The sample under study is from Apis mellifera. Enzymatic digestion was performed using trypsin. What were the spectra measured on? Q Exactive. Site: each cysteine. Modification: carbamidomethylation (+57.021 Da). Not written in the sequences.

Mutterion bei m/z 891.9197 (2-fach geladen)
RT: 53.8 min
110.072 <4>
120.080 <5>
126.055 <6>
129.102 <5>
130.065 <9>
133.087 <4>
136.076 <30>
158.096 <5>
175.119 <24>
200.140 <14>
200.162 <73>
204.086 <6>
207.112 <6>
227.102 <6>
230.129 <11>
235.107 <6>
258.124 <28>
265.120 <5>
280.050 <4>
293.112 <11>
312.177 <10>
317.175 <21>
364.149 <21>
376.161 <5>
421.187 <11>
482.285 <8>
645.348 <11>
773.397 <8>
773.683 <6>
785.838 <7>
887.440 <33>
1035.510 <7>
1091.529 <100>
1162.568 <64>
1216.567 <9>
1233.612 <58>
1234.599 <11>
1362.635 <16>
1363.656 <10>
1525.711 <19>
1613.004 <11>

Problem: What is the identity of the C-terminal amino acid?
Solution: The residue is arginine (R).

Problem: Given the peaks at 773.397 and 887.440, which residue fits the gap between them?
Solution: The separation is 114.043, consistent with asparagine (N) at residue mass 114.043.

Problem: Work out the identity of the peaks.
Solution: y1 (175.119), y2 (312.177), y4 (482.285), y5 (645.348), y6 (773.397), y7 (887.440), y9 (1091.529), y10 (1162.568), y11 (1233.612), y12 (1362.635), y13 (1525.711), b2 (258.124), b3 (421.187), y11-NH3 (1216.567), a2 (230.129), internal AY-CO (207.112), internal AY (235.107), internal YE (293.112), internal AYE (364.149), imm. H (110.072), imm. F (120.080), imm. Y (136.076)

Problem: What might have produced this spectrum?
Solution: WAYEAAGFNQYGLHR (99%)

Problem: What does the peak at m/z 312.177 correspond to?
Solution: Identity of m/z 312.177: y2 - the last 2 residues (HR), charge 1+.